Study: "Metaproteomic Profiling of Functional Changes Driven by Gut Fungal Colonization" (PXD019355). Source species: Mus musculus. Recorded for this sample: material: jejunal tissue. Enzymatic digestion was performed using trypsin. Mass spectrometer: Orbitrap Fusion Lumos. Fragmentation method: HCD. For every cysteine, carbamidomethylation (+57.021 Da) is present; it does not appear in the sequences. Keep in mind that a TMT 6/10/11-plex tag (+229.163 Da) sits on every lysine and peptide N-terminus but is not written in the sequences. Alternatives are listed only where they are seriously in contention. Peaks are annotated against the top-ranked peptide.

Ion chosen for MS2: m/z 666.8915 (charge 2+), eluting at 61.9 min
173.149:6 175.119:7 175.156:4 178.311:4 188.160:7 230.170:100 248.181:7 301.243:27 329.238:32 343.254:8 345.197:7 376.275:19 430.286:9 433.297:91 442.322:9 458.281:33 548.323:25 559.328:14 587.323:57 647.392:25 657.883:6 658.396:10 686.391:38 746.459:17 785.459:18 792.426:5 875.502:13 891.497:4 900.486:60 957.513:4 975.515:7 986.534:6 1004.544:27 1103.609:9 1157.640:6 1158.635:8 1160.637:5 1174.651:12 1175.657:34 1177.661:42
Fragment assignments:
230.17 → tag ion
433.30 → y2
900.49 → b6
587.32 → b3
686.39 → b4
458.28 → b2
329.24 → b1
301.24 → a1
1004.54 → y7
647.39 → y4
548.32 → y3
376.28 → y1
785.46 → b5
746.46 → y5
559.33 → a3
875.50 → y6
658.40 → a4
430.29 → a2
657.88 → parent-H2O++
986.53 → y7-H2O
957.51 → b7
Peptide call: VEEVVDGK, confident, 99%
Protein match: Keratin, type I cytoskeletal 20 (Krt20, Q9D312) | Organism: Mus musculus